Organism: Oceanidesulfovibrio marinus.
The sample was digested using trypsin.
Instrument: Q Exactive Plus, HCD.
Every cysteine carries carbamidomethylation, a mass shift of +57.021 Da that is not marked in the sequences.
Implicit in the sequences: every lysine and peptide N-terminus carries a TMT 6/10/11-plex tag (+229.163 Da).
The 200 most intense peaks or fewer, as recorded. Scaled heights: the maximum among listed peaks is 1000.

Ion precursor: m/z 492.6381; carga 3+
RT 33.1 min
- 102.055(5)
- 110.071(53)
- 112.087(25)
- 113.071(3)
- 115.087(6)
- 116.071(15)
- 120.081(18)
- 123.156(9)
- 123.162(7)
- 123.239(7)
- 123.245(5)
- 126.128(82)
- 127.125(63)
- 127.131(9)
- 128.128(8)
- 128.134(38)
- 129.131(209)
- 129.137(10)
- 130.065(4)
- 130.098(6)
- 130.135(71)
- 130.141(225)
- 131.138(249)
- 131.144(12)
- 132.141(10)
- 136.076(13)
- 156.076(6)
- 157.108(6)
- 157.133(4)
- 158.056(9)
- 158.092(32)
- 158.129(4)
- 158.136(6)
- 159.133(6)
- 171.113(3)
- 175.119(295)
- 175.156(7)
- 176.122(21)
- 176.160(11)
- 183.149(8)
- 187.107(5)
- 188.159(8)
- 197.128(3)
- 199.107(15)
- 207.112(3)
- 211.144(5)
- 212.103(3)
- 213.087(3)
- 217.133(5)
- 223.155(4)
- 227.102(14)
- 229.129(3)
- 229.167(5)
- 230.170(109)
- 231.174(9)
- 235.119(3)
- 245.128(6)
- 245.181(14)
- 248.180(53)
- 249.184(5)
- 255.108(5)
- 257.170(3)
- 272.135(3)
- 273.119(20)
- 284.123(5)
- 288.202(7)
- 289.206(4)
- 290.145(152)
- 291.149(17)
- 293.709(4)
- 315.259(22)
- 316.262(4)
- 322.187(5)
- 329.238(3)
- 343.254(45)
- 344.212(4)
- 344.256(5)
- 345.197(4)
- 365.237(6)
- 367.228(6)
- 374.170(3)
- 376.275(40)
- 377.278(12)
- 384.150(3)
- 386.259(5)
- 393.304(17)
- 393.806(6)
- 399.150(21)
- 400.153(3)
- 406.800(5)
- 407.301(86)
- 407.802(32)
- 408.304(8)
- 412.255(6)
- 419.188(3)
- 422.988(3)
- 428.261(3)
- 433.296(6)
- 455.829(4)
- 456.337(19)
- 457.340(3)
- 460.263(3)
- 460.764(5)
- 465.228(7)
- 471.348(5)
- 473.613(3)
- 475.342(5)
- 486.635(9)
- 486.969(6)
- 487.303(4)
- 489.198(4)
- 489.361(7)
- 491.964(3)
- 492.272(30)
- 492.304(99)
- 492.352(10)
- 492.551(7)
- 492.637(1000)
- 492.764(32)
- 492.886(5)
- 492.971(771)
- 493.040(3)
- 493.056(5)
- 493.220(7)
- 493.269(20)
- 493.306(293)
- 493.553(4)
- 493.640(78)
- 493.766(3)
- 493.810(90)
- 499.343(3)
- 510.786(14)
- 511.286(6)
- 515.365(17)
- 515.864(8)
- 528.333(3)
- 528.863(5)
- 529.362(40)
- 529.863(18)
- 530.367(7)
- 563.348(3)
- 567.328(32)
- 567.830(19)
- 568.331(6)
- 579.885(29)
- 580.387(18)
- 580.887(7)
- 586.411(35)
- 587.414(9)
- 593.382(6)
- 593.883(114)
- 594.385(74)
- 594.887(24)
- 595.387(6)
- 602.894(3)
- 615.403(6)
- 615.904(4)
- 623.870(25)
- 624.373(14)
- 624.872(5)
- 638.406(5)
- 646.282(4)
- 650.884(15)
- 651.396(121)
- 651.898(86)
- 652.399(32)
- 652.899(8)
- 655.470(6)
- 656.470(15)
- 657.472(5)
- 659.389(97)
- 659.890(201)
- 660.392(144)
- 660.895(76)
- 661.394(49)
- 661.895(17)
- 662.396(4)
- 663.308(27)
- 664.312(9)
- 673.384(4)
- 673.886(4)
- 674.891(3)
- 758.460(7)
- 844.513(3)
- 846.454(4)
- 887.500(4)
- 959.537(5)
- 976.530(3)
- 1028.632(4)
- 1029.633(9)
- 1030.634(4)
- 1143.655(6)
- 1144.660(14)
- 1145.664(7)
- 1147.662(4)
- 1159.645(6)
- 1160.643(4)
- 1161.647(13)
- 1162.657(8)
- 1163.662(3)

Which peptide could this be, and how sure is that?
IIKPFEDR, probability 0.99

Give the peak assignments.
102.055 E immonium, 112.087 R-NH3 immonium, 120.081 F immonium, 126.128 reporter, 127.125 reporter, 127.131 reporter, 128.128 reporter, 128.134 reporter, 129.131 reporter, 129.137 reporter, 130.135 reporter, 130.141 reporter, 131.138 reporter, 131.144 reporter, 132.141 reporter 13C, 157.108 y1-H2O, 158.092 y1-NH3, 175.119 y1, 176.122 y1 13C, 217.133 int(PF-CO), 230.170 whole tag, 231.174 whole tag 13C, 245.128 int(PF), 272.135 y2-H2O, 273.119 y2-NH3, 290.145 y2, 291.149 y2 13C, 315.259 a1, 316.262 a1 13C, 343.254 b1, 344.256 b1 13C, 374.170 int(PFE), 407.301 b3++, 407.802 b3++ 13C, 408.304 b3++ 13C2, 419.188 y3, 455.829 b4++, 456.337 b2, 457.340 b2 13C, 471.348 int(IK), 486.635 parent-H2O+++, 486.969 parent-H2O+++ 13C, 487.303 parent-H2O+++ 13C2, 489.198 int(PFED), 492.637 parent+++, 492.971 parent+++ 13C, 510.786 y6++, 511.286 y6++ 13C, 529.362 b5++, 529.863 b5++ 13C, 530.367 b5++ 13C2, 567.328 y7++, 567.830 y7++ 13C, 568.331 y7++ 13C2, 593.883 b6++, 594.385 b6++ 13C, 594.887 b6++ 13C2, 595.387 b6++ 13C3, 646.282 y5-NH3, 651.396 b7++, 651.898 b7++ 13C, 652.399 b7++ 13C2, 652.899 b7++ 13C3, 663.308 y5, 664.312 y5 13C